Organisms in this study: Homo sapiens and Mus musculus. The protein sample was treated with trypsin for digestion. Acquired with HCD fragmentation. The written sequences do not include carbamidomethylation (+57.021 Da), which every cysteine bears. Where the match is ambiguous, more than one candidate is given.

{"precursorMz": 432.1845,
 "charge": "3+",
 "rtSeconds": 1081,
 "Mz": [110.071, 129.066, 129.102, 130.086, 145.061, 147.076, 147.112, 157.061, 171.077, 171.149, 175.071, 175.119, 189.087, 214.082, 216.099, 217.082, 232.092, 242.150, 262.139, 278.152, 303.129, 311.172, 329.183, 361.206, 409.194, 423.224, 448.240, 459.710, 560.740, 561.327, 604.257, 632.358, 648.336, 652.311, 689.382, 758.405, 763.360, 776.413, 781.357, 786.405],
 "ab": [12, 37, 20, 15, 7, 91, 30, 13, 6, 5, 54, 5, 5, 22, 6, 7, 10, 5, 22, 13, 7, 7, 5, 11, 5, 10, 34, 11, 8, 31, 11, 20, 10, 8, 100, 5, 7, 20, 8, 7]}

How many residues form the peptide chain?
12 residues.

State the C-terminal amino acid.
Lysine [K].

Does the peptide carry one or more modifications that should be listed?
No, none.

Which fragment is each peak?
m/z 110.071: imm. H
m/z 129.102: y1-H2O
m/z 130.086: y1-NH3
m/z 147.076: a2
m/z 147.112: y1
m/z 157.061: b2-H2O
m/z 175.071: b2
m/z 278.152: y2
m/z 409.194: y3
m/z 459.710: y8 2+
m/z 560.740: y10 2+
m/z 604.257: y11 2+
m/z 652.311: y6
m/z 781.357: y7

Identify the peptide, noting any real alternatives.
{"SSSDHEATAMMK": 0.99}
Probably mixed in: SSGALSVDK (2+), giving b3 232.092, y2 262.139, b4 303.129, y3 361.206, y4 448.240, y5 561.327, y6 632.358, y7 689.382, y8 776.413